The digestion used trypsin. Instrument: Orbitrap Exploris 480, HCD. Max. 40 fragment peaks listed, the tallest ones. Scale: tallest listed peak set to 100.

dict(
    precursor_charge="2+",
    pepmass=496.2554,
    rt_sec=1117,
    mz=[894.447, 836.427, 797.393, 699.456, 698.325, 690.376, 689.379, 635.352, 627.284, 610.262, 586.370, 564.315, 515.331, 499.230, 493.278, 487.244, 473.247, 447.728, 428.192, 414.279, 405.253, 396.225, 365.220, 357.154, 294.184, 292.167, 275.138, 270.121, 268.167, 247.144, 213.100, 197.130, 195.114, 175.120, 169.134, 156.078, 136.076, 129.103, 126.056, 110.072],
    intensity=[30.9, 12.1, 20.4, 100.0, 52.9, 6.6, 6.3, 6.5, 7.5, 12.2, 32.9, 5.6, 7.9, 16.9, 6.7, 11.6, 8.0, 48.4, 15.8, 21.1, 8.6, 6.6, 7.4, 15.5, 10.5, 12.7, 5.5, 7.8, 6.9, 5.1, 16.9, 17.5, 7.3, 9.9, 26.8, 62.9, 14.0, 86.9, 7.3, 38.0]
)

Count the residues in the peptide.
Number of residues: 11.

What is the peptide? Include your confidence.
PPVAQAASGGH
Conf.: 99%

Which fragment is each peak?
y1 = 156.078, y8 = 698.325, y10²⁺ = 447.728, H immonium = 110.072, y10 = 894.447, int. PV-CO = 169.134, y9 = 797.393, int. PV = 197.130, y2 = 213.100, y6 = 499.230, y5 = 428.192, y4 = 357.154, y7-NH3 = 610.262, b10 = 836.427, prec-H2O²⁺ = 487.244, b3 = 294.184, y3 = 270.121, y7 = 627.284, b4 = 365.220, b2 = 195.114, int. PVA = 268.167, b5 = 493.278, int. PVAQ = 396.225, b7 = 635.352, b6 = 564.315

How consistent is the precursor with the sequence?
The deviation from the calculated m/z of 496.2514 is +8.0 ppm.

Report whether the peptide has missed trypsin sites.
The peptide contains none.

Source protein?
Cytochrome C (C3Y92_18545, A0A4P6I522, Solidesulfovibrio carbinolicus), residues 128 to 138.

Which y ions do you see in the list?
y1, y2, y3, y4, y5, y6, y7, y8, y9 and y10.